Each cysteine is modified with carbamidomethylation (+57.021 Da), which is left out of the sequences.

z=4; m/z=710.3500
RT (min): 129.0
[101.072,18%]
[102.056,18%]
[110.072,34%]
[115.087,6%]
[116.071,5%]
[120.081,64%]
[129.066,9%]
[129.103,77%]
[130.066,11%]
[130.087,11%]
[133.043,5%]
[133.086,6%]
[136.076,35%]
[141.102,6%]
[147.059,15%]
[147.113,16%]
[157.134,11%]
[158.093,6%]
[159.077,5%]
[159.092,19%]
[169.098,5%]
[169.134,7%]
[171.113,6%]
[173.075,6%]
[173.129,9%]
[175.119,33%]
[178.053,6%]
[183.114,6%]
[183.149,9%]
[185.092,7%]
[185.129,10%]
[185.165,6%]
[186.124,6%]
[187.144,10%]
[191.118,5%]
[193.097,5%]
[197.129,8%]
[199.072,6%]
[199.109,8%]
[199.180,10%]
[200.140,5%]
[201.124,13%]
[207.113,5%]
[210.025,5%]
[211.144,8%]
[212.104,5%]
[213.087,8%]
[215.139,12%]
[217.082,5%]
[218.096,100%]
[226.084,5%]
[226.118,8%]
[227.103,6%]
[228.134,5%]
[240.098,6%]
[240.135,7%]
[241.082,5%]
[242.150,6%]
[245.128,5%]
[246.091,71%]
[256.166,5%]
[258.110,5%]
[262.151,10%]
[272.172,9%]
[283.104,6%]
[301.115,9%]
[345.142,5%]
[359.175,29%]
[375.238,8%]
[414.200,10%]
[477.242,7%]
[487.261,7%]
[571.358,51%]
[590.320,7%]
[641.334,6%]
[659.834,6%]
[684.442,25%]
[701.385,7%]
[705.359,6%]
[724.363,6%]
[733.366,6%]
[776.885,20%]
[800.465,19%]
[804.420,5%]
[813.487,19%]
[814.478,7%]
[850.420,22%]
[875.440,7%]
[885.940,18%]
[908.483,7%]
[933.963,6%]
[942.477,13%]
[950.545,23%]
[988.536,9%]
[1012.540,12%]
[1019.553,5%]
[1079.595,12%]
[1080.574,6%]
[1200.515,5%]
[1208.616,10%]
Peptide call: [+42.0106]-DSPGPEKMALAFSEQEEHELPVLSR, 0.90
Modified residues: acetylation on the N-terminus; Explained intensity: 35%; Order not fixed by the main ion series: D1-A9, E14-Q15, P21-V22
Fragment matches:
y1+ 175.119
y2+ 262.151
y3+ 375.238
y5+ 571.358
y6+ 684.442
y7+ 813.487
y8+ 950.545
y9+ 1079.595
y10+ 1208.616
y12++ 733.366
y13++ 776.885
y14++ 850.420
y15++ 885.940
y16++ 942.477
y1-NH3+ 158.093
y2-NH3+ 245.128
y11-H2O++ 659.834
y12-H2O++ 724.363
y16-NH3++ 933.963
a2+ 217.082
internal ALA 256.166
internal SEQ 345.142
imm(Q) 101.072
imm(E) 102.056
imm(H) 110.072
imm(F) 120.081

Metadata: The sample was taken from Homo sapiens. Sample conditions: material: peripheral blood mononuclear cells; treatment: untreated control; extract: cytoplasmic proteins; method: LC-MS/MS, Q Exactive. Which fragmentation method? HCD.